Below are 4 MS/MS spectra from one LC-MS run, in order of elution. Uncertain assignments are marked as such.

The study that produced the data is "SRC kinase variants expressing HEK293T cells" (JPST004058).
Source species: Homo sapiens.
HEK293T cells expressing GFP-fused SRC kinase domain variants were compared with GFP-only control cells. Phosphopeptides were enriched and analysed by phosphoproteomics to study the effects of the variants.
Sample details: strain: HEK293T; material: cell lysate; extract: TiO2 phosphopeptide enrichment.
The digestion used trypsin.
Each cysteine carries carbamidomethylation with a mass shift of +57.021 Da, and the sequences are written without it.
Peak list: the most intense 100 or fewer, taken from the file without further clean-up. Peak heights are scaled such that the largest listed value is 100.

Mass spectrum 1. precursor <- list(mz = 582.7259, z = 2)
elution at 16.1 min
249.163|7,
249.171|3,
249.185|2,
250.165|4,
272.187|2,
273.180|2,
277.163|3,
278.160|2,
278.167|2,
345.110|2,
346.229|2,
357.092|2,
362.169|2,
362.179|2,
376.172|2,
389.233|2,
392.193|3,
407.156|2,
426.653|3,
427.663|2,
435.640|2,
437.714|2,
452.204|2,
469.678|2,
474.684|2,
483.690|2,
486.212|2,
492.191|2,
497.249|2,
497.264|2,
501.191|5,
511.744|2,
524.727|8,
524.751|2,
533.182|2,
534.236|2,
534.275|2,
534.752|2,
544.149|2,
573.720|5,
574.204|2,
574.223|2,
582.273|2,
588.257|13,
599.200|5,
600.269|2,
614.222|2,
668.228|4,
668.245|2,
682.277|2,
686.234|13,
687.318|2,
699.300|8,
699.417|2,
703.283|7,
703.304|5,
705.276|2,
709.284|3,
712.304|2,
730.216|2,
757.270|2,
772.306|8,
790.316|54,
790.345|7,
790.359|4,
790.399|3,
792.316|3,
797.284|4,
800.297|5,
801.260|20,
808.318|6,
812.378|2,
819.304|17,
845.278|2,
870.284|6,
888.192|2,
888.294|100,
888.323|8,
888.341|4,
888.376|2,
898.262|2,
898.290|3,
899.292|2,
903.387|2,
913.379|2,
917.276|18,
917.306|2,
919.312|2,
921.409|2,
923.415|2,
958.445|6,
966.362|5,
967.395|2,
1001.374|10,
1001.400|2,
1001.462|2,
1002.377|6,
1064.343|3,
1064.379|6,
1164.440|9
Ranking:
1) YLSDSCS[+79.9663]PR [98%]
Peak assignments:
888.294: y7
790.316: y7-H3PO4
801.260: y6
686.234: y5
588.257: y5-H3PO4
1001.374: y8
1164.440: precursor
249.163: a2
703.283: y6-H3PO4
1002.377: y8 M+1
870.284: y7-H2O
599.200: y4
573.720: precursor-H2O++
501.191: y8++
668.228: y5-H2O
435.640: y7-H2O++
452.204: y8-H3PO4++
574.223: precursor-H2O++ M+1
574.204: precursor-NH3++
492.191: y8-H2O++

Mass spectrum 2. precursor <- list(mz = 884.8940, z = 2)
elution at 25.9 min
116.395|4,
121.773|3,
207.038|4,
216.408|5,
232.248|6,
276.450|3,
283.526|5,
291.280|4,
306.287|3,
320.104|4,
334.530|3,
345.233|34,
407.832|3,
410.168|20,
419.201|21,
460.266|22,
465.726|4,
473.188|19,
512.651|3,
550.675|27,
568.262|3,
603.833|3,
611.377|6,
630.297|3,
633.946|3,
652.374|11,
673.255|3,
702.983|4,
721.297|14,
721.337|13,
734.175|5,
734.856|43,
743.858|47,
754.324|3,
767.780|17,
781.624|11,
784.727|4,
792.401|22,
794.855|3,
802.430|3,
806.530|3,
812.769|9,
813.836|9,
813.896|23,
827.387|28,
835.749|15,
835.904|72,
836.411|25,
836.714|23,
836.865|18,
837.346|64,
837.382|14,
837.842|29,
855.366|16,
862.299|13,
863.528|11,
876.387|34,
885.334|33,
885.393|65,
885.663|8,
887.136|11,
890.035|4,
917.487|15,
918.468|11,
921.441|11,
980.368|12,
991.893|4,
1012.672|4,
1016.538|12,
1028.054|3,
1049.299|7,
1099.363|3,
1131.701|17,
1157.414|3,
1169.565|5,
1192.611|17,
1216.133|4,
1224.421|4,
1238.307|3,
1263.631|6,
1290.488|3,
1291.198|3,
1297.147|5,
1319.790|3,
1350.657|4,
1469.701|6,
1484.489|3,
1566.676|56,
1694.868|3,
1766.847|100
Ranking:
1) TTPNS[+79.9663]GDVQVTEDAVR [40%]
2) TT[+79.9663]PNSGDVQVTEDAVR [25%]
3) T[+79.9663]TPNSGDVQVTEDAVR [20%]
The fragments leave the site open.
Peak assignments, taking the likeliest candidate:
835.904: precursor-H3PO4++
1566.676: y14
734.856: y14-H3PO4++
876.387: precursor-NH3++
836.411: precursor-H3PO4++ M+1
917.487: y8
980.368: b9
1016.538: y9
754.324: b8-H3PO4

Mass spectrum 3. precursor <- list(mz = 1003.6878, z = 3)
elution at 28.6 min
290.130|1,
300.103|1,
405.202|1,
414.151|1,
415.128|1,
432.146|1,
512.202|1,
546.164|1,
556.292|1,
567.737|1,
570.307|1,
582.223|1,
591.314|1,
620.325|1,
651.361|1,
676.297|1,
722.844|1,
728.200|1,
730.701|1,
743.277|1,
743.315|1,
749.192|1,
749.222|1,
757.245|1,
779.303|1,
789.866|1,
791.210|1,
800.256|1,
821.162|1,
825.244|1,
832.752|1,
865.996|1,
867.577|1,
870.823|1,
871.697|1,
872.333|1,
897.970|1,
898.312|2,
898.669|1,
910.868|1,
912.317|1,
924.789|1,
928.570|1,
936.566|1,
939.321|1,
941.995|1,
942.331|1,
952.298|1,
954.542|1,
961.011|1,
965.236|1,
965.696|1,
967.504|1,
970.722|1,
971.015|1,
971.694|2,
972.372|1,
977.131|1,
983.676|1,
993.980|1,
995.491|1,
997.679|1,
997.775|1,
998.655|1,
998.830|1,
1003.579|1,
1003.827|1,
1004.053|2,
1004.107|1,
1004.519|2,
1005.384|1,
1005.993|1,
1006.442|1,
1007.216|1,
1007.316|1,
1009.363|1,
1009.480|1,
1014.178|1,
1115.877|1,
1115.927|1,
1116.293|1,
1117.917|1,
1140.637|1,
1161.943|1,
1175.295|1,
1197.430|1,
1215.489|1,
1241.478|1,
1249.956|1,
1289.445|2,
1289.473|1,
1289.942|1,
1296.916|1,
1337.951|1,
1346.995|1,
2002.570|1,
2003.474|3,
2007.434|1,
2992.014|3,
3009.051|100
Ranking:
1) EGMNPS[+79.9663]YDEYADS[+79.9663]DEDQHDAYLER [15%]
2) EGMNPSYDEYADS[+79.9663]DEDQHDAY[+79.9663]LER [10%]
3) EGMNPS[+79.9663]YDEYADSDEDQHDAY[+79.9663]LER [10%]
4) EGMNPSY[+79.9663]DEYADS[+79.9663]DEDQHDAYLER [5%]
5) something else [60%]
The fragments leave the site open.
Peak assignments, taking the likeliest candidate:
3009.051: precursor
1289.445: y20++
997.679: precursor-H2O+++
779.303: y12++
415.128: b4-NH3
1289.942: y20++ M+1
300.103: b3-H2O
414.151: b4-H2O
971.015: precursor-H3PO4+++
872.333: y14++
1337.951: y21-NH3++
1296.916: b21++
1009.363: y16-H2O++

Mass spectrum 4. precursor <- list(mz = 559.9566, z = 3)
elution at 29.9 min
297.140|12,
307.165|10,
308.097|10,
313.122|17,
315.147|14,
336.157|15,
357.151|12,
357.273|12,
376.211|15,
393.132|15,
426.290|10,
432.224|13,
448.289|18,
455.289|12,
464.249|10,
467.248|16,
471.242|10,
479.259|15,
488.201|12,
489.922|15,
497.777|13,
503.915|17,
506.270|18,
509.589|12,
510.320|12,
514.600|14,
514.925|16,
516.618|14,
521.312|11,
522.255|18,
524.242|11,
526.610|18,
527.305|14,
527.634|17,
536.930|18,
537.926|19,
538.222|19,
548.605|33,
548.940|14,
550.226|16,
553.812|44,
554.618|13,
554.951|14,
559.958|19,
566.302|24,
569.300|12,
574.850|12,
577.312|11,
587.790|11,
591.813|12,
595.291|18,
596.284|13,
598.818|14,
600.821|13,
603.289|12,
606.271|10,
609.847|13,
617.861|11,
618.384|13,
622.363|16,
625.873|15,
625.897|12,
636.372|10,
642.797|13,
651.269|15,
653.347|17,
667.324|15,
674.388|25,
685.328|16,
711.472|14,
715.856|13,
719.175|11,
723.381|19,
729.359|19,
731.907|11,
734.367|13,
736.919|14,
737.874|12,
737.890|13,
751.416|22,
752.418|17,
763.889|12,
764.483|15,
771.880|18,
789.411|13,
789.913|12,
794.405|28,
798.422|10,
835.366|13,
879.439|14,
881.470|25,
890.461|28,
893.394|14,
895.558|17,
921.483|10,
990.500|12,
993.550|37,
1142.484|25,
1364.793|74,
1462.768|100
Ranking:
1) TNNNQILEVKS[+79.9663]PIK [99%]
Peak assignments:
1462.768: y12
1364.793: y12-H3PO4
553.812: y9++
993.550: y8
751.416: y6
723.381: y12-NH3++
559.958: precursor+++
448.289: y8-H3PO4++
752.418: y6 M+1
895.558: y8-H3PO4
313.122: b3-NH3
685.328: b6
667.324: b6-H2O
376.211: y6++
625.873: y11-H3PO4++
527.305: precursor-H3PO4+++
432.224: y7-NH3++
569.300: b10-NH3++
357.151: NNQ internal
455.289: ILEV internal
524.242: y4
798.422: b7